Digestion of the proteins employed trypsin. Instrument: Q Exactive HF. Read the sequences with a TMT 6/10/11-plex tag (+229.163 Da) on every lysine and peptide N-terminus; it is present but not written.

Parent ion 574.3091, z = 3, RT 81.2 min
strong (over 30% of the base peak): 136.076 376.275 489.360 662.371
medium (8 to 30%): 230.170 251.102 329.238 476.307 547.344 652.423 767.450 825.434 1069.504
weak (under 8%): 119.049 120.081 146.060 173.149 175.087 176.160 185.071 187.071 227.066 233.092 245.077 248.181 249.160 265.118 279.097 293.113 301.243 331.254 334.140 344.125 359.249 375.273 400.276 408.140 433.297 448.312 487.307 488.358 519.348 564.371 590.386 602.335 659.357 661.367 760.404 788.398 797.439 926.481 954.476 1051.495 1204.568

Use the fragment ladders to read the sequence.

The precursor sits at m/z 574.3091 with charge 3+, so the neutral mass is 1719.905 Da.

y series, read from the C-terminus, starting from water plus a proton (19.018):
y1 376.275: +357.257 = K(+229.16)
y2 489.360: +113.085 = L/I
y3 652.423: +163.063 = Y
y4 767.450: +115.027 = D
Spacing between the final y ion and MH+: 953.46 = a gap, not read here

b-ion series, N-terminus onward, starting at 1.007 (a proton):
b1 329.238: +328.231 = V with the terminal +229.16
b2 476.307: +147.069 = F
b3 547.344: +71.037 = A
b4 662.371: +115.027 = D
b5 825.434: +163.063 = Y
b6 954.476: +129.042 = E
b7 1069.504: +115.028 = D
From the last b ion to the whole peptide (MH+, less water): 633.40 = a gap, not read here

The matched peptide reads VFADYEDYIK and has a calculated mass of 1719.913 Da. Caveat: nothing in these steps tells L from I.

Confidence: 0.99
Fragment annotation: 376.275 (y1) | 489.360 (y2) | 652.423 (y3) | 767.450 (y4) | 329.238 (b1) | 476.307 (b2) | 547.344 (b3) | 662.371 (b4) | 825.434 (b5) | 954.476 (b6) | 1069.504 (b7) | 359.249 (y1-NH3) | 1051.495 (b7-H2O) | 301.243 (a1) | 448.312 (a2) | 519.348 (a3) | 797.439 (a5) | 926.481 (a6) | 187.071 (internal AD) | 227.066 (internal ED-H2O) | 245.077 (internal ED) | 251.102 (internal DY-CO) | 265.118 (internal YE-CO) | 279.097 (internal DY) | 293.113 (internal YE) | 334.140 (internal FAD) | 408.140 (internal DYE) | 120.081 (immonium F) | 136.076 (immonium Y) | 230.170 (intact tag)